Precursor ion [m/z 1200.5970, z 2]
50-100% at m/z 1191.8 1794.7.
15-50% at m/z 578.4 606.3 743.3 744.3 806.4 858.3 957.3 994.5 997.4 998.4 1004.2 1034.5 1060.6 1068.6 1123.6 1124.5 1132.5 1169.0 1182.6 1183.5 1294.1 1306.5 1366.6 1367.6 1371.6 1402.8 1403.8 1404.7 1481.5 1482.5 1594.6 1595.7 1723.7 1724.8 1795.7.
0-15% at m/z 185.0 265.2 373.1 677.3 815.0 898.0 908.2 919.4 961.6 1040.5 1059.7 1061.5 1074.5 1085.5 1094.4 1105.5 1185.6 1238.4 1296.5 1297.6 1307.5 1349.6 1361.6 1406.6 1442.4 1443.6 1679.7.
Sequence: K[Label:13C(6)15N(2)]QELVAELDQDEK[Label:13C(6)15N(2)]DQQNTSR[Label:13C(6)15N(4)]
How sure: very high, 99%
Modified residues: a heavy SILAC label on K1, a heavy SILAC label on K13 and a heavy SILAC label on R20
Molecular formula: C78[13C]18H160N22[15N]8O40
Calculated monoisotopic mass: 2399.1775 Da
Species: Homo sapiens
Stretches of unproven order: L4-V5, Q15-N17, T18-S19
Ions assigned:
y1: 185.0
b2: 265.2
y3: 373.1
a5: 578.4
b5: 606.3
b6: 677.3
y6: 743.3
y6+i: 744.3
b7: 806.4
y7: 858.3
y15²⁺: 898.0
b8: 919.4
y8: 994.5
y17²⁺: 1004.2
b9: 1034.5
y18²⁺: 1068.6
y9-H2O: 1105.5
y9: 1123.6
y9+i: 1124.5
y19²⁺: 1132.5
prec-H2O²⁺: 1191.8
y10: 1238.4
y11-NH3: 1349.6
y11: 1366.6
y11+i: 1367.6
b12: 1406.6
y12: 1481.5
y12+i: 1482.5
y13: 1594.6
y13+i: 1595.7
y14: 1723.7
y14+i: 1724.8
y15: 1794.7
y15+i: 1795.7

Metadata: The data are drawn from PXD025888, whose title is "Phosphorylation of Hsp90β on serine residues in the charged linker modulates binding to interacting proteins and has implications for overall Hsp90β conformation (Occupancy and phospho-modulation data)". The sample originates from Homo sapiens. Run on Orbitrap Fusion. Fragment m/z values are accurate only to about 0.5.